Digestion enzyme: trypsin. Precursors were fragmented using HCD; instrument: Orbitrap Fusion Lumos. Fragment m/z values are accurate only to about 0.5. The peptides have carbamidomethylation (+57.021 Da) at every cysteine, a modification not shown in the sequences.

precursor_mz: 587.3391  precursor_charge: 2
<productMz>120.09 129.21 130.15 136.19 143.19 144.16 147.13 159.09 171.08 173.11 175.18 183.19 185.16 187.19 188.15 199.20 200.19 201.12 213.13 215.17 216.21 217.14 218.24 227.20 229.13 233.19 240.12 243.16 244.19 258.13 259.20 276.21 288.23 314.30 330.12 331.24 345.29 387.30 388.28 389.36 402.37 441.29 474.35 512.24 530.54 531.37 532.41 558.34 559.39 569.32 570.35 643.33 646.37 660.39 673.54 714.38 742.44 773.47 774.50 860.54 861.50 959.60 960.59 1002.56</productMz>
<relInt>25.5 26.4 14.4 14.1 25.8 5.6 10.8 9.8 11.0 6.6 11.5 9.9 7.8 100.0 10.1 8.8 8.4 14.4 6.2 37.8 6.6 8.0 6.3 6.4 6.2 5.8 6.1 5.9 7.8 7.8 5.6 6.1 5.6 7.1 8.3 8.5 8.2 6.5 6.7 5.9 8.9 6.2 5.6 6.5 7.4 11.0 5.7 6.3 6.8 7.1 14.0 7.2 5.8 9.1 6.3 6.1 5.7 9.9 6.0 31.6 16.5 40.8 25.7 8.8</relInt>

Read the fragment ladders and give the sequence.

Taking the precursor at m/z 587.3391 with its charge of 2+, we get a neutral mass of 1172.664 Da.

y ladder from the C-terminus, baseline water + proton = 19.018:
y1 147.13: +128.11 = K/Q
y3 331.24: +184.11 = a gap that may be A + L/I, or P + S (this step gives no order)
y4 402.37: +71.13 = A
y5 531.37: +129.00 = E
y6 660.39: +129.02 = E
y7 773.47: +113.08 = L/I
y8 860.54: +87.07 = S
y9 959.60: +99.06 = V
From the last y ion to the intact peptide (MH+): 214.07 = a gap that may be D + V, or L/I + T (this step gives no order)

These steps get as far as [214.07 Da]VSLEEA[184.11 Da](K/Q), leaving the gaps open. Any L could be I.

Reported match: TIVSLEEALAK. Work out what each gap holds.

TI weighs 214.132, for the gap of 214.07.
LA weighs 184.121, for the gap of 184.11.
Total: 1172.665 Da calculated, 1172.664 Da from the precursor.

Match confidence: 99%
Assigned peaks: 147.13 -> y1, 331.24 -> y3, 402.37 -> y4, 531.37 -> y5, 660.39 -> y6, 773.47 -> y7, 387.30 -> y7++, 860.54 -> y8, 959.60 -> y9, 215.17 -> b2, 129.21 -> y1-H2O, 201.12 -> y2-NH3, 187.19 -> a2, 774.50 -> y7 isotope, 861.50 -> y8 isotope, 960.59 -> y9 isotope